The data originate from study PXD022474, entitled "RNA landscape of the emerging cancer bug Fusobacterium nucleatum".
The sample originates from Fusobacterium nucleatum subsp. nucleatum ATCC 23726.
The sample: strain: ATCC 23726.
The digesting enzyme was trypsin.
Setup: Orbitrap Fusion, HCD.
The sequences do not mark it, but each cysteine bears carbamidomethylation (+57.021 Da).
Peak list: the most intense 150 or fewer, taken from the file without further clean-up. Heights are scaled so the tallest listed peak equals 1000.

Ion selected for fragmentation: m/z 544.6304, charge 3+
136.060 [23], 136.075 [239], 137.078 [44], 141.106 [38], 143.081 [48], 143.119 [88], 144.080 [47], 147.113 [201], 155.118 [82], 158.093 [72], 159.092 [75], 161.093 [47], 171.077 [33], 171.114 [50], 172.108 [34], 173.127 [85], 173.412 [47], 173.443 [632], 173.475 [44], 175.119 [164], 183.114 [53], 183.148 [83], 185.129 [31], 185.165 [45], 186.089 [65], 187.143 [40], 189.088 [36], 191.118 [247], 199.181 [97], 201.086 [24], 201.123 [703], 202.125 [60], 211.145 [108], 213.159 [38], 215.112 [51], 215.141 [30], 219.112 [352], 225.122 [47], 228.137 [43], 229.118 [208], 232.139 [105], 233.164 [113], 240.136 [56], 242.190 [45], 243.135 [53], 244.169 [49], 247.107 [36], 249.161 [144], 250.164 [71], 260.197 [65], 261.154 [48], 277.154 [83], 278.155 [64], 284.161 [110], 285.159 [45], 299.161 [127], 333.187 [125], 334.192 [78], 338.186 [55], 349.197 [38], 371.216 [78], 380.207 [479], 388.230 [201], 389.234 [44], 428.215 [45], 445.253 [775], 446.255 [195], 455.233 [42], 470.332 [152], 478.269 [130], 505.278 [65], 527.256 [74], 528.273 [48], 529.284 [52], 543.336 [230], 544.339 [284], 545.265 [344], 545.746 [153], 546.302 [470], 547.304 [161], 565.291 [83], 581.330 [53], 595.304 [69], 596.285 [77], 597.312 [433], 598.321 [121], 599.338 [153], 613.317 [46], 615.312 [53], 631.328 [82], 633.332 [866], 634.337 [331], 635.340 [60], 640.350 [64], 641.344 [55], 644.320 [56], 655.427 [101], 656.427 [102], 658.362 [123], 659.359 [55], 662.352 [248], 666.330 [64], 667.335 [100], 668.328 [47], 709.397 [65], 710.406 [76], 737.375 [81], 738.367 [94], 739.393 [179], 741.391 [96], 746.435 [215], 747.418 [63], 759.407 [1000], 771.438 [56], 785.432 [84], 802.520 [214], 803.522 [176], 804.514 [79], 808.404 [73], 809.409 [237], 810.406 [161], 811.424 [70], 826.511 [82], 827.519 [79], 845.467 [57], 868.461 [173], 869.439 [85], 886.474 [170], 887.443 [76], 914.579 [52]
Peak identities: 175.119 [y1 +R], 232.139 [y2 +G], 388.230 [y4 +GV], 445.253 [y5 +G], 546.302 [y6 +T], 633.332 [y7 +S], 229.118 [b2 +DI], 599.338 [b5 +IKE], 785.432 [b6 +W], 886.474 [b7 +T], 158.093 [y1-NH3], 215.112 [y2-NH3], 615.312 [y7-H2O], 581.330 [b5-H2O], 868.461 [b7-H2O], 869.439 [b7-NH3], 201.123 [a2], 159.092 [imm W], 202.125 [a2 M+1], 389.234 [y4 M+1], 446.255 [y5 M+1], 547.304 [y6 M+1], 634.337 [y7 M+1], 635.340 [y7 M+2]
Peptide call: DIIKEWTLSTGGVGR
How sure: confident
Molecular formula: C72H118N20O23
Error: +0.9 ppm
Backbone bonds with an ion: 10 of 14
Taxon: Fusobacterium nucleatum